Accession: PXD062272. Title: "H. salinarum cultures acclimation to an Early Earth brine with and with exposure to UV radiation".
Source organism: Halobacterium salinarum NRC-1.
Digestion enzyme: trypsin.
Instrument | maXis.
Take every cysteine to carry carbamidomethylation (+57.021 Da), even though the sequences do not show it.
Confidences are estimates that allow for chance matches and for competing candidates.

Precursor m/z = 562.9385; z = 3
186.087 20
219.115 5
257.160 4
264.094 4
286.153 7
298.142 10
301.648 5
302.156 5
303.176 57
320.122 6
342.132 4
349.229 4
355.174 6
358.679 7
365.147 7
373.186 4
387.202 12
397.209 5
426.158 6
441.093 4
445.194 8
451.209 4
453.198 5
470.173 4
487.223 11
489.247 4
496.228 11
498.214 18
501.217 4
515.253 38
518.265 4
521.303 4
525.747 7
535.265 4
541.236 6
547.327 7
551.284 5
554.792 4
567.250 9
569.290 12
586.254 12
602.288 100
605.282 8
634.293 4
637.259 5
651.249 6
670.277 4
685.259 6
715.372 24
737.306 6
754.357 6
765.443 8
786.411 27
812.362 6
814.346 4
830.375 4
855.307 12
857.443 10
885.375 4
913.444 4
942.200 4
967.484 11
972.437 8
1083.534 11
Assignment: ANVFGDPEAAISPDQR (near certain)
Formula: C72H111N21O26; Precursor error: -4.3 ppm; Share of listed intensity explained: 55%; Cleavages seen: 9 of 15; Protein: ABC-type transport system periplasmicsubstrate-binding protein (Probable substrate phosphate) (yqgG, Q9HML5); Order not fixed by the main ion series: A1-N2, V3-G5, P7-E8, P13-D14, Q15-R16
Fragment annotation: 602.29: y(5), 303.18: y(2), 515.25: y(4), 786.41: y(7), 715.37: y(6), 186.09: b(2), 569.29: int PEAAIS, 586.25: b(6)-H2O, 1083.53: y(10), 857.44: y(8), 972.44: b(10), 286.15: y(2)-NH3, 812.36: b(8)-H2O, 320.12: int FGD, 301.65: y(5) 2+, 830.38: b(8), 257.16: a(3), 489.25: b(5)